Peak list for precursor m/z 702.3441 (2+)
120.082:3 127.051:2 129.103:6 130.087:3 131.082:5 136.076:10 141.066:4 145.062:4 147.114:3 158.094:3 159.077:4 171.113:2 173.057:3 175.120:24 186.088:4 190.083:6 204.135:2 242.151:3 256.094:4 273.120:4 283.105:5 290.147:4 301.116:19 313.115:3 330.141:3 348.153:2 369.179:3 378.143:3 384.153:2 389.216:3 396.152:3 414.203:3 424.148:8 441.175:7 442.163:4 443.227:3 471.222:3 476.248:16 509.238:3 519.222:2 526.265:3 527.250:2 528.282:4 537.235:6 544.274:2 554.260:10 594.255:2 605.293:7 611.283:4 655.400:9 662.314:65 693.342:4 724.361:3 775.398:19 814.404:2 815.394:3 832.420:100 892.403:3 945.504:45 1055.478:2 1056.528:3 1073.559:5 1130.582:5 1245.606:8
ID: GTN[Deamidated]GQLGIGESVDR
ID confidence: 99%
Lower-ranked matches: n/a
Mods: deamidation on N3 | Precursor mass error: +3.4 ppm | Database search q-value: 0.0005 | Measured neutral mass: 1402.674 Da
What each peak is: 131.082 a2+ | 141.066 b2-H2O+ | 145.062 int(N[Deamidated]G-CO) | 158.094 y1-NH3+ | 159.077 b2+ | 171.113 int(LG) | 173.057 int(N[Deamidated]G) | 175.120 y1+ | 186.088 int(GQ) | 242.151 int(QL) | 256.094 b3-H2O+ | 273.120 y2-NH3+ | 290.147 y2+ | 301.116 int(N[Deamidated]GQ) | 313.115 b4-H2O+ | 389.216 y3+ | 414.203 int(N[Deamidated]GQL) | 441.175 b5-H2O+ | 442.163 b5-NH3+ | 476.248 y4+ | 528.282 y10-H2O++ | 554.260 b6-H2O+ | 605.293 y5+ | 611.283 b7-H2O+ | 662.314 y6+ | 693.342 precursor-H2O++ | 724.361 b8-H2O+ | 775.398 y7+ | 814.404 y8-H2O+ | 815.394 y8-NH3+ | 832.420 y8+ | 945.504 y9+ | 1056.528 y10-NH3+ | 1073.559 y10+ | 1130.582 y11+ | 1245.606 y12+

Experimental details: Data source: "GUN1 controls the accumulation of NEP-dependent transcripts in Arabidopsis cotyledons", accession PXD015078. The specimen is from Arabidopsis thaliana. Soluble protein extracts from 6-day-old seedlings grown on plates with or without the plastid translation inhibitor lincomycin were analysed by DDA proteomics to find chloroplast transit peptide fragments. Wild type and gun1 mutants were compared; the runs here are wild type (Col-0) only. The enzyme used for digestion was trypsin. The peptides were measured on Q Exactive.